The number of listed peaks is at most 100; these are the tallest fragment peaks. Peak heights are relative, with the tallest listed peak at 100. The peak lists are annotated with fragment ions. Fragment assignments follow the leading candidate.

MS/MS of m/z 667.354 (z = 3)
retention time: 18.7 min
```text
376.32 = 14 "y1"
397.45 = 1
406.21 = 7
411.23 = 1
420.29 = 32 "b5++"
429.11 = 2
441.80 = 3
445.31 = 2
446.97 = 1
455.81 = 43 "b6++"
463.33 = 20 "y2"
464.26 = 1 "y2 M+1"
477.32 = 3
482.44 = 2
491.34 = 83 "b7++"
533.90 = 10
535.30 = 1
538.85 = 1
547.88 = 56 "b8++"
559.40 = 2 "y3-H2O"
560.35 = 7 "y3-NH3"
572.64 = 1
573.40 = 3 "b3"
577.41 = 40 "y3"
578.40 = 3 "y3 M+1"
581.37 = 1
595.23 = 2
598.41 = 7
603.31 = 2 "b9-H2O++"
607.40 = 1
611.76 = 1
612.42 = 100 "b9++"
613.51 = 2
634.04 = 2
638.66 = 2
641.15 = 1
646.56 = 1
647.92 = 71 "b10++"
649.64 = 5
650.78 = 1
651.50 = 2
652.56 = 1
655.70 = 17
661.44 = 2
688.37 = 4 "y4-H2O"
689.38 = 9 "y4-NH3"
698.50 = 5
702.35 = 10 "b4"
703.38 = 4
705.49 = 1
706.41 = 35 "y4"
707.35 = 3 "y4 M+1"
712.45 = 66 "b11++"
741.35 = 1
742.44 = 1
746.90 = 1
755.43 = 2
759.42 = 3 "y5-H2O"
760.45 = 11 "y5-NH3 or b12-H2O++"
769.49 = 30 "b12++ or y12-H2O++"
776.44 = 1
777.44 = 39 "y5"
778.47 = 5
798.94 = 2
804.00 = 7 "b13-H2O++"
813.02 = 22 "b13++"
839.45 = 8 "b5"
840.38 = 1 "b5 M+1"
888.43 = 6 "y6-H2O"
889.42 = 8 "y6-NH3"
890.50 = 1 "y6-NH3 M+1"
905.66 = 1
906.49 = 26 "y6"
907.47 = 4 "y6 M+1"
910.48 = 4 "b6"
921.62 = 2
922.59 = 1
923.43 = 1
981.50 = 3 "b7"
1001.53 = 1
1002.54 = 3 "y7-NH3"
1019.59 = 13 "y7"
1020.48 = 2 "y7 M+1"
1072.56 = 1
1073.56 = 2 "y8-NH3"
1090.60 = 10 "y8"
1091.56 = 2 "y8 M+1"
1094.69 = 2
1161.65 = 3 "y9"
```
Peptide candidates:
  [TMT6plex]-TNQEHAALEAENSK[TMT6plex], 0.99
Elemental formula: C78[13C]8H140N22[15N]2O30
Explained intensity: 87%
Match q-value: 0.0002
Protein match: Centromere protein F (CENPF, P49454)
Protein positions: 2350-2363

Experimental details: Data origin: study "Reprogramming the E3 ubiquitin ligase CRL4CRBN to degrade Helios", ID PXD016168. Source organism: Homo sapiens. The sample: run type: fraction series; strain: Jurkat; material: cells; health: T-cell acute lymphoblastic leukemia cell line; time: 4 hours; tmt channels: vehicle (DMSO) x3, ALV1 1 µM, ALV2 1 µM; fraction: 4. Enzyme used for proteolysis: trypsin. Fragmentation was carried out by CID, with Orbitrap Fusion Lumos as the instrument. Low-resolution MS/MS; allow 0.5 m/z on fragment masses.